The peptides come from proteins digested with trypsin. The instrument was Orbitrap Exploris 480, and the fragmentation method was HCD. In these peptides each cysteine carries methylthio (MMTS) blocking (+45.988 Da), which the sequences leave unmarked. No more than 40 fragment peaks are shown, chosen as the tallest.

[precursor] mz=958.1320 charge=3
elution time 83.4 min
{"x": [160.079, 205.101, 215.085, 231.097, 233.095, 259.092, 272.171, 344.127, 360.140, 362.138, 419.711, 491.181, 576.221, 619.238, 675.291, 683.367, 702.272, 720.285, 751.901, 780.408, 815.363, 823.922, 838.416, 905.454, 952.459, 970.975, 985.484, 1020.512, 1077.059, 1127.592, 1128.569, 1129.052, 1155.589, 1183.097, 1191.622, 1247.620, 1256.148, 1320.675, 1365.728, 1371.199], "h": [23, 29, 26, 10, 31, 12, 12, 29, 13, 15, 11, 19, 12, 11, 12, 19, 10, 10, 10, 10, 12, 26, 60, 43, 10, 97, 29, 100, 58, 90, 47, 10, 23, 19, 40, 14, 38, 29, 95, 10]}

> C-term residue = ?
R (arginine).

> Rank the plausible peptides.
MTEEQTLVMYSGHPLGLFPSSSHAPR [0.99]

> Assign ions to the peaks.
205.101 is a2, 215.085 is b2-H2O, 231.097 is TE internal, 233.095 is b2, 259.092 is EE internal, 272.171 is y2, 344.127 is b3-H2O, 360.140 is TEE internal, 362.138 is b3, 419.711 is y8++, 491.181 is b4, 619.238 is b5, 683.367 is y13++, 702.272 is b6-H2O, 720.285 is b6, 751.901 is y14++, 780.408 is y15++, 815.363 is b7-H2O, 823.922 is y16++, 838.416 is y8, 905.454 is y17++, 952.459 is precursor-NH3+++, 970.975 is y18++, 985.484 is y9, 1020.512 is y19++, 1077.059 is y20++, 1155.589 is y11, 1183.097 is y22-NH3++, 1247.620 is y23-NH3++, 1365.728 is y13